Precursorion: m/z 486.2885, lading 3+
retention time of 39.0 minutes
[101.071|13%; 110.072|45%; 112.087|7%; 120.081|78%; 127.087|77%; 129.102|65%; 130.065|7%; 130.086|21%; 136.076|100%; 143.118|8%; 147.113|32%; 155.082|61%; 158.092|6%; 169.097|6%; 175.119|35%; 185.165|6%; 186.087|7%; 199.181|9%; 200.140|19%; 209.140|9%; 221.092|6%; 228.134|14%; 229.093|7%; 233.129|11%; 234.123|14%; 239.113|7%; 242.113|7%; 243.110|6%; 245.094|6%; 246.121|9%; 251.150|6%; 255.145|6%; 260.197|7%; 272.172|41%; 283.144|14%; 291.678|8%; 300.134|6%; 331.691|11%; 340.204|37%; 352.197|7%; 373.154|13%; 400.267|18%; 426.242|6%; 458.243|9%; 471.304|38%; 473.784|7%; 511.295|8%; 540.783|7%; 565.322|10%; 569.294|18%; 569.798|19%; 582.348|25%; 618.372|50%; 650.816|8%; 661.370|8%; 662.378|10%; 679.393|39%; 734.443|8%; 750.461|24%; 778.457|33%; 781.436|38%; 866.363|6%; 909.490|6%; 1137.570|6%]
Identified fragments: y1 175.119, y2 272.172, y5 582.348, y5++ 291.678, y9++ 473.784, b2 242.113, b4 511.295, b6 679.393, b6++ 340.204, b7 778.457, y1-NH3 158.092, y2-NH3 255.145, y5-NH3 565.322, y6-NH3 662.378, b6-H2O 661.370, a7 750.461, imm. Q 101.071, imm. R-NH3 112.087
Match: (ac)-AQLRPAVPPGRPR
Chance of being right: 99%
Other candidates: nothing close
Modifications: acetylation on the N-terminus
Elemental formula: C64H109N23O16
Calculated monoisotopic mass: 1455.8423 Da
Mass error: +1.0 ppm
Share of listed intensity explained: 26%
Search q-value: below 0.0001
From protein: Isoform 3 of Rap1 GTPase-activating protein 1 (RAP1GAP, P47736-3)
Organism: Homo sapiens

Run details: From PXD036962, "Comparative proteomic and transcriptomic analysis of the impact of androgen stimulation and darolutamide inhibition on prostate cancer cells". The sample is from Homo sapiens. Sample details: strain: VCaP; material: prostate cancer cell line. enzyme=trypsin. For these measurements the instrument was Q Exactive Plus and fragmentation was done by HCD.